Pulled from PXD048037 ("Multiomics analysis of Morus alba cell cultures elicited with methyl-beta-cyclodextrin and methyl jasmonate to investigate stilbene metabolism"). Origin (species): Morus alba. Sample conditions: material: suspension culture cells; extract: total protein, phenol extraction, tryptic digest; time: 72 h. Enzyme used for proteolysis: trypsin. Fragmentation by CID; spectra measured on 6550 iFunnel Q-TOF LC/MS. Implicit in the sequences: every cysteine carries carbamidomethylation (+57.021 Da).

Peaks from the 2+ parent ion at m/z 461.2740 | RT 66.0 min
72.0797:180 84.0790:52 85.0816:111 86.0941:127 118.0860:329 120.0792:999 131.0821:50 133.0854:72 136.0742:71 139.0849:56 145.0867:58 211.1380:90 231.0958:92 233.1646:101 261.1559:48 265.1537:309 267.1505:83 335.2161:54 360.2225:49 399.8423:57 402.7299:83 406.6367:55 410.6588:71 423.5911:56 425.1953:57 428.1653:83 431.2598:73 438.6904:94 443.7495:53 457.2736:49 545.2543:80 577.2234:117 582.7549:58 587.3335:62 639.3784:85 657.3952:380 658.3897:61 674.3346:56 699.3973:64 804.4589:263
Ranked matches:
* KNTLSLFV, probability 85%
Modified residues: none; Formula: C43H72N10O12; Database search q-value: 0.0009; Protein match: protein disulfide-isomerase (L484_001906, W9R6P5); Location: 353-360; Precursor neutral mass: 920.533 Da
Marked peaks:
* 72.0797 = imm. V
* 84.0790 = imm. K-NH3
* 86.0941 = imm. L/I
* 118.0860 = y1+
* 120.0792 = imm. F
* 265.1537 = y2+
* 402.7299 = b7++
* 457.2736 = b4+
* 639.3784 = b6-H2O+
* 657.3952 = b6+
* 804.4589 = b7+